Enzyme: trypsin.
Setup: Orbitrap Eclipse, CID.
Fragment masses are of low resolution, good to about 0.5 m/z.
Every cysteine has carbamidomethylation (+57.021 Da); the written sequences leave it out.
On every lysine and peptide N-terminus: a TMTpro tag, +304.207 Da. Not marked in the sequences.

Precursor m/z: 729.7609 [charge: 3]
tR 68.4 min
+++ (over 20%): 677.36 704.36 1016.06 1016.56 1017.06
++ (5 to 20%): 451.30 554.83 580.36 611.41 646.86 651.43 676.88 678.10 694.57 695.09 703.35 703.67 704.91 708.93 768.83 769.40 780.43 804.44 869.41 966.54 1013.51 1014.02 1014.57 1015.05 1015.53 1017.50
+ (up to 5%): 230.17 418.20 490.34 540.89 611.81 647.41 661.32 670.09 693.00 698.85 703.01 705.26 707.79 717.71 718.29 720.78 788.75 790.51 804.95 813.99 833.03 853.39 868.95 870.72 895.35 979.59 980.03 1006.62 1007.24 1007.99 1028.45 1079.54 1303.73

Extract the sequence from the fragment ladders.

The 3+ precursor at m/z 729.7609 corresponds to a neutral mass of 2186.261 Da.

From the C-terminus, the y series, with water plus one proton (19.018) as its origin:
y1 451.30: +432.28 = K(+304.21)
y2 580.36: +129.06 = E
y3 651.43: +71.07 = A
y4 780.43: +129.00 = E
y5 895.35: +114.92 = D
y6 966.54: +71.19 = A
y7 1079.54: +113.00 = L/I
Between the last y ion and the whole peptide (MH+): 1107.73 = a gap, not read here

b series, read from the N-terminus, starting from a proton (1.007):
b1 418.20: +417.19 = L/I with the terminal +304.21
b3 979.59: +561.39 = perhaps E + K(+304.21) (order unknown)

Across the two ladders, b 979.59 to the complement of y 1079.54: 129.15 = E

The steps fix L[561.39 Da]ELADEAEK, where a mass stands for residues that they leave open. Read L as L or I.

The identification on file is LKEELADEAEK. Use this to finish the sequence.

- K[TMTpro]E: calculated 561.345, observed 561.39
Total: 2186.262 Da calculated, 2186.261 Da from the precursor.

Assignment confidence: almost certain, 99%
Peak assignments:
418.20  b(1)
451.30  y(1)
490.34  b(3)^2
580.36  y(2)
611.41  b(5)^2
646.86  b(6)^2
651.43  y(3)
704.36  b(7)^2
768.83  b(8)^2
780.43  y(4)
804.44  b(9)^2
868.95  b(10)^2
895.35  y(5)
966.54  y(6)
979.59  b(3)
1079.54  y(7)